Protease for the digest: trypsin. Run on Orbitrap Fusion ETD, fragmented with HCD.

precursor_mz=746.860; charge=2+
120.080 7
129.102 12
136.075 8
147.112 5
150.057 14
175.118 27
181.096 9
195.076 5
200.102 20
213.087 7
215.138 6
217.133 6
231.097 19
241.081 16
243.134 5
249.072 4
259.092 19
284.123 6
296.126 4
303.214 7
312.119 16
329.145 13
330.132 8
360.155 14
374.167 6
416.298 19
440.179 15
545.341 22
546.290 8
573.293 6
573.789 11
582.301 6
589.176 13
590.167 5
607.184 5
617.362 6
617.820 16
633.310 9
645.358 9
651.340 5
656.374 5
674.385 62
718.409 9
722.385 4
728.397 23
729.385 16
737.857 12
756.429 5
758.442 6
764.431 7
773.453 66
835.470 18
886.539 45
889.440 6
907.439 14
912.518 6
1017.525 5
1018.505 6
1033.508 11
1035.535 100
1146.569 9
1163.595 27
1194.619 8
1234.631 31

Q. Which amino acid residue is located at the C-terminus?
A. Lysine, symbol K.

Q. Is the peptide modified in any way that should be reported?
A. Yes, the peptide carries methylthio (MMTS) blocking on C5.

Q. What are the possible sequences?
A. EEAQC[Methylthio]LVEELRK (prob. 0.99)

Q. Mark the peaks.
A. 129.10 = y1-H2O, 147.11 = y1, 200.10 = AQ internal, 215.14 = EL-CO internal, 231.10 = a2, 241.08 = b2-H2O, 243.13 = EL internal, 259.09 = b2, 303.21 = y2, 312.12 = b3-H2O, 329.15 = EAQ internal, 330.13 = b3, 416.30 = y3, 440.18 = b4-H2O, 545.34 = y4, 573.29 = y9-H2O(2+), 573.79 = y9-NH3(2+), 582.30 = y9(2+), 589.18 = b5-H2O, 607.18 = b5, 617.82 = y10(2+), 656.37 = y5-H2O, 674.39 = y5, 737.86 = precursor-H2O(2+), 756.43 = y6-NH3, 773.45 = y6, 886.54 = y7, 1017.53 = y8-H2O, 1018.51 = y8-NH3, 1035.54 = y8, 1146.57 = y9-NH3, 1163.60 = y9, 1234.63 = y10

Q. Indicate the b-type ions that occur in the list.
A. b2, b3 and b5.

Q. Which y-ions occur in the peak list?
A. y1, y2, y3, y4, y5, y6, y7, y8, y9 and y10.

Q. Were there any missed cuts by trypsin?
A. Uncut after R11; total 1.